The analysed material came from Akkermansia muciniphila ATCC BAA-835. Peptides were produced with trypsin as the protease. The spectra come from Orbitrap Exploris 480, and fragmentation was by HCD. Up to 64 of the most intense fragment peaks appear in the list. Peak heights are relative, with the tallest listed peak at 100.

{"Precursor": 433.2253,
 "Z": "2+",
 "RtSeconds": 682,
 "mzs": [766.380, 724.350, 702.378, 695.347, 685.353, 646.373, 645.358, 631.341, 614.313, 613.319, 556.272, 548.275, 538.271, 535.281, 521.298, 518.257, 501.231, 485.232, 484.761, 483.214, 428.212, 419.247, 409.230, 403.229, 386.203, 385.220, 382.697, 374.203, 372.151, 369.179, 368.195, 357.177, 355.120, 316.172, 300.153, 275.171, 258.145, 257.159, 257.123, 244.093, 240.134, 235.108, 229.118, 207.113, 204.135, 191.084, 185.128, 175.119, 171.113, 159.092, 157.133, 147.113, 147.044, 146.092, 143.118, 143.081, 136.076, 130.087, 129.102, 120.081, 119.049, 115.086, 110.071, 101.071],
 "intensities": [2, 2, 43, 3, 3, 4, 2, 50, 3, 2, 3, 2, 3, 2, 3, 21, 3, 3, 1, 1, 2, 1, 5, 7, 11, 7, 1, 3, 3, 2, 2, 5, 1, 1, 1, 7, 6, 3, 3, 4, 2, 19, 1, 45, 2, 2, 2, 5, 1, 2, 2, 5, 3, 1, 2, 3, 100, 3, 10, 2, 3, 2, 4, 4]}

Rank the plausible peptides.
YALDQQK
Probability: 99%

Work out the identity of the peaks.
immonium Y 136.08; y5 631.34; a2 207.11; y6 702.38; y4 518.26; b2 235.11; y3-NH3 386.20; y1-H2O 129.10; y2 275.17; y3-H2O 385.22; y3 403.23; y2-NH3 258.15; y1 147.11; int(LDQ) 357.18; int(DQ) 244.09; immonium Q 101.07; y4-NH3 501.23; y2-H2O 257.16; y5-NH3 614.31; int(LDQQ) 485.23; int(QQ) 257.12; int(DQQ) 372.15; y6-NH3 685.35; y1-NH3 130.09; int(AL-CO) 157.13; int(AL) 185.13; int(ALDQ) 428.21; int(LD) 229.12; int(ALD) 300.15; y5++ 316.17

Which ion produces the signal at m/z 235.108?
m/z 235.108, ion b2, the first 2 residues (YA), charge 1+.